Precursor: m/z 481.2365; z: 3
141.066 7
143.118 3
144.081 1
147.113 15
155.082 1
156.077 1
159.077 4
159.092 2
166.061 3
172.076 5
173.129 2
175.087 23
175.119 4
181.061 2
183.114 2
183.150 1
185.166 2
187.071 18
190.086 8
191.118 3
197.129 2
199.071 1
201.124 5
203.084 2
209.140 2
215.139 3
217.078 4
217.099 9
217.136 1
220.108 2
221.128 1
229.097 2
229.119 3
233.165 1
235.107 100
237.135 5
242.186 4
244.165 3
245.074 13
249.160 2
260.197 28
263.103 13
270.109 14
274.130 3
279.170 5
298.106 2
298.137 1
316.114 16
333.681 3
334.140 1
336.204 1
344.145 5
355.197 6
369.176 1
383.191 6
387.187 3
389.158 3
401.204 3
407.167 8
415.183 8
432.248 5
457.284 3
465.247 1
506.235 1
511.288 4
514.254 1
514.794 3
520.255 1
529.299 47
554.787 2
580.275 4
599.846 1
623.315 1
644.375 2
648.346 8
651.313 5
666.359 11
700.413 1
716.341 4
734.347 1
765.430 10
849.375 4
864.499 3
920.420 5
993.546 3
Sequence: DFADEVVHPGDLK
Reliability: 99%
Alternatives: none in contention
Modified residues: none | Theoretical neutral mass: 1440.6885 Da | Cleavages seen: 10 of 12 | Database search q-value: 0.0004 | Protein match: Tyrosine--tRNA ligase (YARS1, F6S9J8) | Protein positions: 544-556 | Protein's organism: Equus caballus | Observed mass: 1440.688 Da | Order taken from the database: D1-F2, G10-D11
Assigned peaks:
235.107  a(2)
529.299  y(5)
260.197  y(2)
187.071  int AD
316.114  int ADE
147.113  y(1)
270.109  int PGD
263.103  b(2)
666.359  y(6)
765.430  y(7)
648.346  y(6)-H2O
407.167  int HPGD
415.183  int ADEV
383.191  int PGDL
344.145  int DEV
201.124  int EV-CO
237.135  int VH
432.248  y(4)
511.288  y(5)-H2O
242.186  y(2)-H2O
159.077  int AD-CO
864.499  y(8)
229.119  int EV
993.546  y(9)
333.681  y(6)²⁺
554.787  y(10)²⁺
209.140  int VH-CO
298.106  int ADE-H2O
336.204  int VVH
155.082  int PG
465.247  int EVVH
334.140  b(3)

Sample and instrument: Source species: Equus caballus. Digest: trypsin. Spectra were acquired by HCD fragmentation.